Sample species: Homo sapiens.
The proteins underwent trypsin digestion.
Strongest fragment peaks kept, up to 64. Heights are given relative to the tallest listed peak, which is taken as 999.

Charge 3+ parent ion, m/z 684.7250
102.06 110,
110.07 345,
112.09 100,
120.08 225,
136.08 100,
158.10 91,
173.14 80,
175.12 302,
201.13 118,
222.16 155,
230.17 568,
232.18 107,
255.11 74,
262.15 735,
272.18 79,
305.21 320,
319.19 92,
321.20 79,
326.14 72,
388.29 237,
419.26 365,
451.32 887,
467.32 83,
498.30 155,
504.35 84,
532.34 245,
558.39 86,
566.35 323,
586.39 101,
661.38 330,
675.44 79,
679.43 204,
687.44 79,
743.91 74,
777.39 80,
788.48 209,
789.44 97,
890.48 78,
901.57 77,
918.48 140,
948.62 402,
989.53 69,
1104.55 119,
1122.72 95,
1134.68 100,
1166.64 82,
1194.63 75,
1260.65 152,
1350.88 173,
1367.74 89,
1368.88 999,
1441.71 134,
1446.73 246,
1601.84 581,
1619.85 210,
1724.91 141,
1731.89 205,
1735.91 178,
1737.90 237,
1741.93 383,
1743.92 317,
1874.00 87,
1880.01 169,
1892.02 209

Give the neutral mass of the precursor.
2051.153 Da [(m/z − 1.00728) × 3].

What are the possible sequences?
(tmtpro)-NLEQEADRLIDK(tmtpro)
Certainty: 0.99

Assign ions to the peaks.
451.32 is y1; 1601.84 is b11; 948.62 is y5; 419.26 is b1; 661.38 is b3; 566.35 is y2; 305.21 is whole tag; 532.34 is b2; 679.43 is y3; 498.30 is internal-DRLI; 1260.65 is b8; 918.48 is b5; 1104.55 is b7; 102.06 is Imm-E; 112.09 is Imm-R-17; 1134.68 is y7; 789.44 is b4; 504.35 is a2; 743.91 is b10(2+); 989.53 is b6

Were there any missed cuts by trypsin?
1, on the C-terminal side of R8.

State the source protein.
Laminin subunit alpha-2 (LAMA2, P24043), residues 2101 to 2112.

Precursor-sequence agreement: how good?
Since the calculated m/z is 684.7242, the error works out to +1.1 ppm.